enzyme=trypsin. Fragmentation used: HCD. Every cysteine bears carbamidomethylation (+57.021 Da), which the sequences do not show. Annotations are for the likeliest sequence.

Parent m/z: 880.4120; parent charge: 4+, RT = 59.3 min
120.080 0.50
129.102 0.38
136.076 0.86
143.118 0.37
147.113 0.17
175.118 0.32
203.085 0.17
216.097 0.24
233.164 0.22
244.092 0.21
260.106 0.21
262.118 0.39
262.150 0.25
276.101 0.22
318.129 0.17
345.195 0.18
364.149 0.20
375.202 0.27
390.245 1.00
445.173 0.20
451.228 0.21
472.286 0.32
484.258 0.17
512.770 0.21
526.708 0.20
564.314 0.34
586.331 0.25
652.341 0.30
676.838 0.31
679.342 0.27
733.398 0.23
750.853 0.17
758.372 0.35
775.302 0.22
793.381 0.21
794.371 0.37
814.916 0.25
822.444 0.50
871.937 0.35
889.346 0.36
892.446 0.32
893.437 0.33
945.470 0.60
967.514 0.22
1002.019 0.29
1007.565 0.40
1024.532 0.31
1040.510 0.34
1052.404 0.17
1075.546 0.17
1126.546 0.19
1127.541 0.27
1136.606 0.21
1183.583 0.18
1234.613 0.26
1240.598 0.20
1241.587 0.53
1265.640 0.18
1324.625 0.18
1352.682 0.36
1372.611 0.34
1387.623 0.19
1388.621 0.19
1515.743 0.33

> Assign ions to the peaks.
390.25 = y3 | 136.08 = immonium Y | 945.47 = y16(2+) | 822.44 = y7 | 120.08 = immonium F | 1007.57 = y9 | 262.12 = internal FN | 129.10 = y1-18 | 1352.68 = y12 | 889.35 = b7 | 758.37 = y13(2+) | 871.94 = y15(2+) | 1515.74 = y13 | 676.84 = y12(2+) | 652.34 = y5 | 1002.02 = y17(2+) | 375.20 = internal IFN | 814.92 = y14(2+) | 216.10 = a2 | 775.30 = b6 | 244.09 = b2 | 1136.61 = y10 | 445.17 = b7(2+) | 364.15 = internal TDF | 526.71 = b8(2+) | 1183.58 = y20(2+) | 1265.64 = y11 | 318.13 = internal TTD | 1052.40 = b8 | 1075.55 = y18(2+) | 147.11 = y1

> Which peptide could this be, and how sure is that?
NEKCNENYTTDFIFNLYSEEGKGIFDSRK
Estimated confidence: near certain, 99%